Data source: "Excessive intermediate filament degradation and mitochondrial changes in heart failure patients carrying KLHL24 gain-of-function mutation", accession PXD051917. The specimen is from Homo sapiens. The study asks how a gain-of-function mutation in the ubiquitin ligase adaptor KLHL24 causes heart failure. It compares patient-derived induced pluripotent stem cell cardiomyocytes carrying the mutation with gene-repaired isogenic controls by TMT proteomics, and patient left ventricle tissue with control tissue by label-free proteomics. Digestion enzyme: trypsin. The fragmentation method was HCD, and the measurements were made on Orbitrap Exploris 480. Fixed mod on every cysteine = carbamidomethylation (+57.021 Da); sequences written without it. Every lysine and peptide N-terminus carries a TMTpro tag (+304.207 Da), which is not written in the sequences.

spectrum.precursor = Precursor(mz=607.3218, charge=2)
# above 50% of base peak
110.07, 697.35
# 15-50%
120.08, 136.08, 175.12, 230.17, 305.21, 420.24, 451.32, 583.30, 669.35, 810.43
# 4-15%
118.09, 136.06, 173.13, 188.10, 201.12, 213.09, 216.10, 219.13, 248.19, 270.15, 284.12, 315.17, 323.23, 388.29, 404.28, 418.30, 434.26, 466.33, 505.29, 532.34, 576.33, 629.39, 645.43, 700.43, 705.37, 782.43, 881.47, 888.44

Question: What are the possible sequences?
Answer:
1. DYNIANTV (confidence 0.99)

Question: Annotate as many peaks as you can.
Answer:
mz,ion
118.09,y1
219.13,y2
420.24,b1
583.30,b2
697.35,b3
810.43,b4
881.47,b5
201.12,y2-H2O
315.17,y3-H2O
669.35,a3
782.43,a4
188.10,int NT-CO
216.10,int NT
136.08,imm Y
305.21,whole tag

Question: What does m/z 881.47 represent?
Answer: The signal at m/z 881.47 corresponds to b5, namely the first 5 residues (DYNIA), charge 1+.

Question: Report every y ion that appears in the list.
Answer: y1 and y2.

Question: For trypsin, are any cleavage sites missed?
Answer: Missed cleavages: none.